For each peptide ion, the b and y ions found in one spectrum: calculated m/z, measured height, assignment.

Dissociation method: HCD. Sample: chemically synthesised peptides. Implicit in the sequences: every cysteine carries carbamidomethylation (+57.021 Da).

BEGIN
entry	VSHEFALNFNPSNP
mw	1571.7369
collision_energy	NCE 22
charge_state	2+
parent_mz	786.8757
M/Z          INTENSITY    label
1159.553     100          b10
729.344      98           b13 2+
414.198      95           y4
116.071      35           y1
784.399      33           b7
230.114      32           y2
1045.510     30           b9
580.280      26           b10 2+
672.323      24           b12 2+
671.315      18           b6
528.241      17           y5
898.442      17           b8
1343.638     17           b12
1457.681     12           b13
600.278      10           b5
628.807      10           b11 2+
789.353      7            y7
453.209      6            b4
675.310      6            y6
523.259      4            b9 2+
317.146      3            y3
324.167      2            b3
902.437      2            y8
1256.606     2            b11
END

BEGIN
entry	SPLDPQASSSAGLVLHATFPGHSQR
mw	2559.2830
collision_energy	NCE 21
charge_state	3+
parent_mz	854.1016
M/Z          INTENSITY    label
1074.551     100          y21 2+
413.203      68           b4
1132.064     17           y22 2+
926.477      15           y18 2+
681.343      10           y6
816.423      10           b17 2+
298.176      9            b3
1188.606     9            y23 2+
839.445      8            y16 2+
961.995      8            y19 2+
185.092      7            b2
882.961      7            y17 2+
709.352      6            b7
780.904      6            b16 2+
929.459      6            y8
1000.496     6            y9
796.384      5            b8
1137.555     5            y10
625.823      4            y11 2+
638.314      4            b6
828.411      4            y7
866.947      4            b18 2+
1017.518     4            b21 2+
1026.025     4            y20 2+
940.481      3            b19 2+
175.119      2            y1
569.281      2            y10 2+
1211.590     2            b13
END

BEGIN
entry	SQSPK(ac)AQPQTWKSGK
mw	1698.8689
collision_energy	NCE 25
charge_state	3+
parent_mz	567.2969
M/Z          INTENSITY    label
742.896      100          y13 2+
699.380      65           y12 2+
216.098      28           b2
303.130      10           b3
931.500      8            y8
466.253      7            y8 2+
565.801      3            y10 2+
650.854      3            y11 2+
291.166      2            y3
641.325      2            b6
706.388      2            y6
769.384      2            b7
1130.595     2            y10
321.166      1            b6 2+
530.283      1            y9 2+
605.341      1            y5
END

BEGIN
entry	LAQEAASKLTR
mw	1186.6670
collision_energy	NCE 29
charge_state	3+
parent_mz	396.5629
M/Z          INTENSITY    label
746.452      100          y7
875.495      91           y8
537.799      89           y10 2+
604.378      73           y5
675.415      68           y6
373.730      48           y7 2+
389.251      46           y3
185.128      42           b2
502.280      36           y9 2+
438.251      34           y8 2+
175.119      30           y1
517.346      25           y4
338.211      23           y6 2+
276.167      20           y2
302.692      14           y5 2+
END

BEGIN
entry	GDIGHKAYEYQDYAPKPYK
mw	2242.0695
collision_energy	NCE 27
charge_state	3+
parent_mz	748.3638
M/Z          INTENSITY    label
407.229      100          y3
981.504      89           y8
632.377      88           y5
689.307      82           b12 2+
866.477      55           y7
703.414      51           y6
971.458      38           b9
567.764      30           b10 2+
1109.563     29           y9
147.113      27           y1
631.794      26           b11 2+
1134.521     23           b10
806.357      20           b14 2+
480.220      18           b5
1093.531     18           y18 2+
979.476      16           y16 2+
310.176      15           y2
555.285      15           y9 2+
679.352      15           b7
770.839      15           b13 2+
842.416      15           b8
818.388      14           y13 2+
882.436      14           y14 2+
608.315      11           b6
636.817      11           y10 2+
1611.707     11           b14
486.233      10           b9 2+
950.965      10           y15 2+
1272.626     10           y10
316.692      9            y5 2+
421.711      8            b8 2+
433.742      8            y7 2+
918.931      8            b16 2+
1048.989     8            b18 2+
1377.607     8            b12
1262.580     7            b11
END

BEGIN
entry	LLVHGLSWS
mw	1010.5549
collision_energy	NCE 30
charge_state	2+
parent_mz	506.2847
M/Z          INTENSITY    label
720.440      100          b7
106.050      96           y1
633.408      67           b6
520.324      36           b5
227.175      29           b2
292.129      25           y2
463.303      23           b4
785.394      20           y7
906.520      14           b8
453.763      9            b8 2+
898.478      8            y8
686.326      7            y6
379.161      4            y3
326.244      2            b3
360.724      2            b7 2+
549.267      2            y5
END

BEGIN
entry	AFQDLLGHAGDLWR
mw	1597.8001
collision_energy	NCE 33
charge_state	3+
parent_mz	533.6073
M/Z          INTENSITY    label
626.825      100          y11 2+
911.448      95           y8
717.368      93           y6
646.331      68           y5
456.228      62           y8 2+
512.770      59           y9 2+
427.717      57           y7 2+
219.113      48           b2
569.312      48           y10 2+
474.282      45           y3
690.855      45           y12 2+
854.427      32           y7
1024.532     30           y9
175.119      27           y1
347.171      9            b3
361.198      9            y2
323.669      7            y5 2+
462.198      5            b4
589.309      5            y4
764.389      5            y13 2+
1137.616     5            y10
END

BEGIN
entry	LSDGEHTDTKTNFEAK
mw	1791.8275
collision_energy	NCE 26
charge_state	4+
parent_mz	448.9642
M/Z          INTENSITY    label
560.588      100          y15 3+
469.751      48           y8 2+
531.578      31           y14 3+
709.352      24           y6
218.150      20           y2
493.235      20           y13 3+
739.350      18           y13 2+
646.318      11           y11 2+
577.788      10           y10 2+
201.123      9            b2
525.902      8            b14 3+
608.304      7            y5
147.113      6            y1
796.863      5            y14 2+
494.261      4            y4
419.227      3            y7 2+
431.214      3            y11 3+
527.264      3            y9 2+
710.839      2            y12 2+
788.350      2            b14 2+
347.193      1            y3
549.581      1            b15 3+
END

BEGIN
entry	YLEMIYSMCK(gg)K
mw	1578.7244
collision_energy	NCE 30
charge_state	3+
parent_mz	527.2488
M/Z          INTENSITY    label
767.354      100          y5
549.281      66           y3
930.417      63           y6
406.197      52           b3
277.155      50           b2
680.322      50           y4
537.238      36           b4
650.322      20           b5
389.251      19           y2
1043.501     17           y7
465.712      13           y6 2+
147.113      9            y1
652.296      8            y9 2+
384.181      7            y5 2+
340.665      6            y4 2+
522.254      6            y7 2+
587.774      5            y8 2+
1174.542     4            y8
813.385      3            b6
275.144      1            y3 2+
END

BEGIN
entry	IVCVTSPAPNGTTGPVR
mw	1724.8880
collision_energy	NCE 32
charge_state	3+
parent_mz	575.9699
M/Z          INTENSITY    label
373.190      100          b3
898.474      66           y9
449.741      62           y9 2+
213.160      47           b2
687.378      45           y7
801.421      38           y8
175.119      32           y1
573.307      26           b5
529.309      23           y5
428.262      21           y4
660.339      21           b6
472.259      17           b4
630.357      15           y6
1066.564     15           y11
371.240      11           y3
533.786      11           y11 2+
828.428      11           b8
969.511      6            y10
1153.596     6            y12
577.302      4            y12 2+
1254.644     4            y13
END

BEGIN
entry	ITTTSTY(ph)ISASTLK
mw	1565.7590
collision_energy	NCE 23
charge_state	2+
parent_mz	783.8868
M/Z          INTENSITY    label
1150.539     100          y10
676.821      82           y12 2+
1063.507     56           y9
1251.587     43           y11
1352.635     43           y12
962.459      36           y8
727.345      31           y13 2+
215.139      30           b2
626.297      29           y11 2+
719.430      28           y7
606.346      26           y6
575.773      21           y10 2+
448.277      14           y4
417.234      12           b4
519.314      9            y5
848.344      7            b7
361.245      6            y3
1453.682     6            y13
147.113      5            y1
504.266      5            b5
260.197      3            y2
532.257      3            y9 2+
961.428      3            b8
316.187      2            b3
END

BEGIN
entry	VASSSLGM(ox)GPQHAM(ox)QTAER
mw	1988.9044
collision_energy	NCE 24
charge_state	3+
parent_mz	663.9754
M/Z          INTENSITY    label
910.407      100          y17 2+
723.317      79           y13 2+
171.113      35           b2
823.375      34           y15 2+
779.859      33           y14 2+
866.891      28           y16 2+
945.925      20           y18 2+
621.288      19           y11 2+
694.806      11           y12 2+
258.145      10           b3
592.777      6            y10 2+
545.293      5            b6
175.119      3            y1
432.209      3            b5
480.222      2            y8 2+
751.340      2            y6
822.377      2            y7
903.424      2            b10
345.177      1            b4
749.350      1            b8
END

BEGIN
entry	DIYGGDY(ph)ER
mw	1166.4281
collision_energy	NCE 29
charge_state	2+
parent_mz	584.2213
M/Z          INTENSITY    label
776.261      100          y6
939.324      76           y7
470.166      45           y7 2+
719.240      32           y5
229.118      24           b2
547.191      9            y3
175.119      5            y1
662.218      5            y4
360.123      4            y5 2+
304.162      2            y2
388.634      2            y6 2+
392.182      2            b3
449.203      1            b4
END

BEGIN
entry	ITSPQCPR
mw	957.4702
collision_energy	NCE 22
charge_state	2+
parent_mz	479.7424
M/Z          INTENSITY    label
744.346      100          y6
372.677      75           y6 2+
657.314      60           y5
215.139      44           b2
329.160      37           y5 2+
845.393      29           y7
423.200      9            y7 2+
272.172      5            y2
432.202      5            y3
560.261      4            y4
302.171      3            b3
280.634      1            y4 2+
527.282      1            b5
687.313      1            b6
END